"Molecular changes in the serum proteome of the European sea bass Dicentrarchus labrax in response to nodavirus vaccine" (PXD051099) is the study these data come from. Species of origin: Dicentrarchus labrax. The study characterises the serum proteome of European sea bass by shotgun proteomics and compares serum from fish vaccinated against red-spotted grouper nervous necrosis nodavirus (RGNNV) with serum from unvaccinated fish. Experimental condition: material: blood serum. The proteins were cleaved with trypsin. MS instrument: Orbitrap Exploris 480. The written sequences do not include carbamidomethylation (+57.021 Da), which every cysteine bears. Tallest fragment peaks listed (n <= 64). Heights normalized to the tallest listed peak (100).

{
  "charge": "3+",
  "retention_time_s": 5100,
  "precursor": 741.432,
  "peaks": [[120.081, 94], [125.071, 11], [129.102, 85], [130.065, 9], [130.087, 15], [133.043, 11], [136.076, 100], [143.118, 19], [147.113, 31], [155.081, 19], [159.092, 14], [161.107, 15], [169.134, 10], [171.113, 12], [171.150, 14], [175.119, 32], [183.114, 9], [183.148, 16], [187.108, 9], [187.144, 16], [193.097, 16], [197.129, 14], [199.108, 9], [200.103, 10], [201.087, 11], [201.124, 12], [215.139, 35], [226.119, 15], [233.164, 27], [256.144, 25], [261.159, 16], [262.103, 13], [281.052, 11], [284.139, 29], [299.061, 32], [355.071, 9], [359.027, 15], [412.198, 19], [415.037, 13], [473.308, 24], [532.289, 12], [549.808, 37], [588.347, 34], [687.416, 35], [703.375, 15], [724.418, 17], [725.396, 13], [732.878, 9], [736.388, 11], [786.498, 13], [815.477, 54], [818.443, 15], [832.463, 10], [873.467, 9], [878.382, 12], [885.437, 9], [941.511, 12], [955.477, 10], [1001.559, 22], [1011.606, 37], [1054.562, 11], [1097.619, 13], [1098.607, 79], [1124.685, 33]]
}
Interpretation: IFGGLKVAPGAIPWQVSVQVR (90%)
Molecular formula: C105H168N28O25
Calculated monoisotopic mass: 2221.2735 Da
Matched intensity: 39%
Stretches of unproven order: I1-F2, G3-A8, P9-A11, S17-V20
Assignments:
ion	m/z
y1	175.119
y5	588.347
y6	687.416
y7	815.477
y8	1001.559
y9	1098.607
y9++	549.808
b2	261.159
b8	786.498
b11	1011.606
b12	1124.685
a2	233.164
int APG	226.119
int PWQ	412.198
F immonium	120.081
W immonium	159.092